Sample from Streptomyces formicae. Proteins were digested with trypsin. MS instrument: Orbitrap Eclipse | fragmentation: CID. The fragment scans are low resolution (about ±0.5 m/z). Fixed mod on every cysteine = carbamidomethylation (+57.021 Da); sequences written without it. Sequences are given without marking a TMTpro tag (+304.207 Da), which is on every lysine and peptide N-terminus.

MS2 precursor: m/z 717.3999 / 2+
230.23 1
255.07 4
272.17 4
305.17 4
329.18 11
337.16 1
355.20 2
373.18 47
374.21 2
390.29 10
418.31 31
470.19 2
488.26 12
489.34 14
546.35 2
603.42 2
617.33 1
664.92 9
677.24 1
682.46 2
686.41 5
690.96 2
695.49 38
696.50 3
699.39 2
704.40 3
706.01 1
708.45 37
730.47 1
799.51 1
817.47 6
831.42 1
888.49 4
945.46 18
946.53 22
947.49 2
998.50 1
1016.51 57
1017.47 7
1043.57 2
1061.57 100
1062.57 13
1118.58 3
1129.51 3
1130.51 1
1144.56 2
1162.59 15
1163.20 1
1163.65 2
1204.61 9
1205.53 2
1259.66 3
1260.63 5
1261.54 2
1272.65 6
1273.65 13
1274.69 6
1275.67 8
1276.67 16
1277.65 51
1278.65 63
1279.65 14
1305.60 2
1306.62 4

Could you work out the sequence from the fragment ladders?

Neutral precursor mass: 1432.785 Da, from m/z 717.3999 at charge 2+.

y-ion series, C-terminus onward, starting at 19.018 (water plus a proton):
y2 272.17: +253.15 = possibly P + R
y3 373.18: +101.01 = T
y4 488.26: +115.08 = D
y 888.49: +400.23 = an unassigned stretch
y 945.46: +56.97 = G
y 1016.51: +71.05 = A
From the final y ion to the full peptide (MH+): 417.28 = L/I with the terminal +304.21

b series, read from the N-terminus, starting from a proton (1.007):
b1 418.31: +417.30 = L/I with the terminal +304.21
b2 489.34: +71.03 = A
b3 546.35: +57.01 = G
b4 603.42: +57.07 = G
b5 704.40: +100.98 = T
b6 817.47: +113.07 = L/I
b7 946.53: +129.06 = E
b8 1061.57: +115.04 = D
b9 1162.59: +101.02 = T
b10 1259.66: +97.07 = P
From the last b ion to the whole peptide (MH+, less water): 156.12 = R

It matches IAGGTIEDTPR, which is 1432.785 Da by calculation. Note that the steps do not separate L from I.

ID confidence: secure, 99%
Fragment assignments: [(272.17, "y2"), (373.18, "y3"), (488.26, "y4"), (888.49, "y8"), (945.46, "y9"), (1016.51, "y10"), (418.31, "b1"), (489.34, "b2"), (546.35, "b3"), (603.42, "b4"), (704.40, "b5"), (817.47, "b6"), (946.53, "b7"), (1061.57, "b8"), (1162.59, "b9"), (1259.66, "b10"), (255.07, "y2-NH3"), (355.20, "y3-H2O"), (998.50, "y10-H2O"), (686.41, "b5-H2O"), (799.51, "b6-H2O"), (1043.57, "b8-H2O"), (390.29, "a1"), (708.45, "parent-H2O^2"), (374.21, "y3+i"), (947.49, "b7+i"), (1017.47, "y10+i"), (1062.57, "b8+i")]